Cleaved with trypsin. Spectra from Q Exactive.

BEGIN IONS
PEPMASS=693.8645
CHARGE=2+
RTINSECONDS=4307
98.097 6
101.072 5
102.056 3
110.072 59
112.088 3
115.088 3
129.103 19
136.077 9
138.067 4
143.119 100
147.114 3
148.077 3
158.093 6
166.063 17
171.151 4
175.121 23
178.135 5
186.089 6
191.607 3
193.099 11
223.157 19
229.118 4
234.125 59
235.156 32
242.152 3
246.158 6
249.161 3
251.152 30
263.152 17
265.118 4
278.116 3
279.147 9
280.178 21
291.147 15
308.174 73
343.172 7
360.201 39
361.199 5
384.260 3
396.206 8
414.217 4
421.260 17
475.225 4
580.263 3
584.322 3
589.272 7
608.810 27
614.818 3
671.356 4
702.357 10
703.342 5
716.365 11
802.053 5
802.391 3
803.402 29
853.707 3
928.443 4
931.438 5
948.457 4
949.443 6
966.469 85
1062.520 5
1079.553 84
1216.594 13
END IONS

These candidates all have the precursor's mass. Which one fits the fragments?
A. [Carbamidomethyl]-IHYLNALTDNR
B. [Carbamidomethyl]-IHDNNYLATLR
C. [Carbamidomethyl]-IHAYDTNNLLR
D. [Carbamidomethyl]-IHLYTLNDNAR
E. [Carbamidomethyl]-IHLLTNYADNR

Candidate D, [Carbamidomethyl]-IHLYTLNDNAR. Matching b and y ions: 7 for A, 5 for B, 5 for C, 13 for D and 8 for E.

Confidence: 0.85
Fragment annotation: Imm-H 110.07, Imm-R-NH3 112.09, Imm-Y 136.08, a(1) 143.12, y(1)-NH3 158.09, y(1) 175.12, internal-NA 186.09, internal-HL-CO 223.16, y(2) 246.16, internal-HL 251.15, internal-YT 265.12, a(2) 280.18, b(2) 308.17, y(3)-NH3 343.17, y(3) 360.20, internal-HLY 414.22, b(3) 421.26, y(4) 475.23, b(4) 584.32, y(5) 589.27, y(10)++ 608.81, y(6) 702.36, y(7) 803.40, y(8)-H2O 948.46, y(8)-NH3 949.44, y(8) 966.47, y(9)-NH3 1062.52, y(9) 1079.55